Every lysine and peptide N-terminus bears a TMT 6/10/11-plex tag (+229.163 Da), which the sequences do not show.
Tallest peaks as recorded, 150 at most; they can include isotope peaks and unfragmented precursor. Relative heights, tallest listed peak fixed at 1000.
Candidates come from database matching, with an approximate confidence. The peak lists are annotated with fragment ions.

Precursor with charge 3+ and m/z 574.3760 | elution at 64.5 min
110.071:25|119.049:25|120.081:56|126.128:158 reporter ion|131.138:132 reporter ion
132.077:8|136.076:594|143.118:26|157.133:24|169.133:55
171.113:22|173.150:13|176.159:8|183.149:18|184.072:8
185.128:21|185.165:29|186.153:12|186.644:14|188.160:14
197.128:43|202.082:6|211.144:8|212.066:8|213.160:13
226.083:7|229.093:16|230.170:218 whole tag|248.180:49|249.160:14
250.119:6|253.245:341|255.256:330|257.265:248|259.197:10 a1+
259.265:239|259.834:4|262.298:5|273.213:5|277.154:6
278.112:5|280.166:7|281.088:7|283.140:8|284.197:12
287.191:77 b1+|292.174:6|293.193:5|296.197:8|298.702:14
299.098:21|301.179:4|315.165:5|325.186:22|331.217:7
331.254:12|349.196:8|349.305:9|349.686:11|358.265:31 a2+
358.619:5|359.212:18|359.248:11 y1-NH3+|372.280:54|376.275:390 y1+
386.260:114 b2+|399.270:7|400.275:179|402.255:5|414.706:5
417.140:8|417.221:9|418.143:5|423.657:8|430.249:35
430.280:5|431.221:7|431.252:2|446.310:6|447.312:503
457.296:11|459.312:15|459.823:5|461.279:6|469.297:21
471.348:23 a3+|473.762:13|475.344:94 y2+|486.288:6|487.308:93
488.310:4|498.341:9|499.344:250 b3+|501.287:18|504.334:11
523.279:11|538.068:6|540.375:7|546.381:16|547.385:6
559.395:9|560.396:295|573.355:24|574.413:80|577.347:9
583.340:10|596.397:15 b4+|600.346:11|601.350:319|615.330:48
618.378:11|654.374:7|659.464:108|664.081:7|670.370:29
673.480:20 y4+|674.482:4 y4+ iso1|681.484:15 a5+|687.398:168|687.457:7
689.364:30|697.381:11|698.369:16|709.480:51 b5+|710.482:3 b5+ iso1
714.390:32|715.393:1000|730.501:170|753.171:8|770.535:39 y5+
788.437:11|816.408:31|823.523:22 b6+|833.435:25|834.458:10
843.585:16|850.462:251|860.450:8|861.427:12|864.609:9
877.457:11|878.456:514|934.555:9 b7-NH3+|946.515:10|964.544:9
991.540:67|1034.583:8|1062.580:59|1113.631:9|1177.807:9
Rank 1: GVLPLNQPVVVK
Confidence: fairly high
PTMs: only the fixed ones
Monoisotopic mass: 1720.1017 Da
Precursor mass error: +2.6 ppm
Intensity explained: 19%
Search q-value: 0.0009
From protein: 60S ribosomal protein L27a-2 (KIW84_043422, A0A9D5AUP3)
Organism: Pisum sativum
Precursor neutral mass: 1720.106 Da
Order taken from the database: none
Probable second peptide in the scan: GISNNYIAVLAK (3+), giving b2+ at 400.275; y2+ at 447.312; b3+ at 487.308; y3+ at 560.396; b4+ at 601.350; y4+ at 659.464; b5+ at 715.393; y5+ at 730.501; y6+ at 843.585; b6+ at 878.456; b7+ at 991.540; b8+ at 1062.580

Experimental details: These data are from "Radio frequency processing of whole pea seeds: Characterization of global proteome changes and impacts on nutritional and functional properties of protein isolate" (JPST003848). The sample comes from Lathyrus oleraceus subsp. oleraceus. Conditions of this sample: material: seed protein isolate. Proteins were subjected to digestion with trypsin. The instrument was Q Exactive.